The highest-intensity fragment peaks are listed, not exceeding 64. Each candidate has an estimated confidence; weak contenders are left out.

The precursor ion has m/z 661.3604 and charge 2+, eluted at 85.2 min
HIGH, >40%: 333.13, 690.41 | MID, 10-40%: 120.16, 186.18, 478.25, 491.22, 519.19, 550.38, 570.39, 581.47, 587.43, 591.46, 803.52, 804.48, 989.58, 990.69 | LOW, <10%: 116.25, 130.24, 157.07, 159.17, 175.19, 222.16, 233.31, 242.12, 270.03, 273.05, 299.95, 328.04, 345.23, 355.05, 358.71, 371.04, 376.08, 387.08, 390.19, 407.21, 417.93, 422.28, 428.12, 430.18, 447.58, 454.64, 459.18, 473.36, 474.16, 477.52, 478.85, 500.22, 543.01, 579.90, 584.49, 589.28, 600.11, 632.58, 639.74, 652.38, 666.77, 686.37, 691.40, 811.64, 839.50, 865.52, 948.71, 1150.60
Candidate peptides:
1. FGQWIVLATMR, near certain
Theoretical neutral mass: 1320.7013 Da
Error: +3.8 ppm
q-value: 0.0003
Neutral mass: 1320.706 Da
Order taken from the database: F1-Q3, T9-M10
Interpreted peaks: 690.41 is y6 | 333.13 is b3 | 803.52 is y7 | 989.58 is y8 | 478.25 is y4 | 591.46 is y5 | 804.48 is y7 isotope | 519.19 is b4 | 550.38 is y9-H2O++ | 990.69 is y8 isotope | 491.22 is a4 | 407.21 is y3 | 390.19 is y3-NH3 | 691.40 is y6 isotope | 159.17 is immonium W | 157.07 is y1-H2O | 652.38 is p-H2O++ | 175.19 is y1

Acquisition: Source species: Methylorubrum extorquens PA1. Conditions of this sample: strain: PA1; material: bacterial cells. Proteins were cut into peptides with trypsin. Data were collected with HCD fragmentation on Orbitrap Fusion. Fragments were measured at unit resolution, so match them within 0.5 m/z.